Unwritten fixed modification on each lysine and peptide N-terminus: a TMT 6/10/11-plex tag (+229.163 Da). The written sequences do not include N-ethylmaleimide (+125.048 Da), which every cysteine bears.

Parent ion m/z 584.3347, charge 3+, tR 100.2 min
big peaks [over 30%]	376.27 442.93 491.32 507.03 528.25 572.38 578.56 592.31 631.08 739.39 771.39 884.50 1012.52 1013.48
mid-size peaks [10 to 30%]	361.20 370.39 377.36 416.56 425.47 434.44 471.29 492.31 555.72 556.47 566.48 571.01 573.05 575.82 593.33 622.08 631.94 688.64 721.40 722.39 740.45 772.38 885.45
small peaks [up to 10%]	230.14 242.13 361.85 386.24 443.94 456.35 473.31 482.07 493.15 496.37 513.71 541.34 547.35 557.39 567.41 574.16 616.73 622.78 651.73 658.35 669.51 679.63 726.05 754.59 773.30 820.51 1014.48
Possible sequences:
- SCLLLQFTDK (confidence 99%)
PTMs: only the fixed ones
Calculated monoisotopic mass: 1749.9741 Da
Backbone bonds with an ion: 7 of 9
Measured neutral mass: 1749.982 Da
Peak annotations:
y4++	370.39
y1	376.27
y1 M+1	377.36
y5++	434.44
b5++	442.93
y2-H2O	473.31
y2	491.32
y2 M+1	492.31
b6++	507.03
y7++	547.35
prec-H2O+++	578.56
y3	592.31
y3 M+1	593.33
b8++	631.08
b3	658.35
b9++	688.64
y4-H2O	721.40
y4	739.39
y4 M+1	740.45
b4	771.39
b4 M+1	772.38
b5	884.50
b6	1012.52

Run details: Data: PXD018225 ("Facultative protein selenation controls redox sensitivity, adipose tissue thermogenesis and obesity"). The material is from Mus musculus. The peptides come from proteins digested with trypsin. The measurements used LTQ Orbitrap Velos as the mass spectrometer and CID for fragmentation. Fragment masses are of low resolution, good to about 0.5 m/z.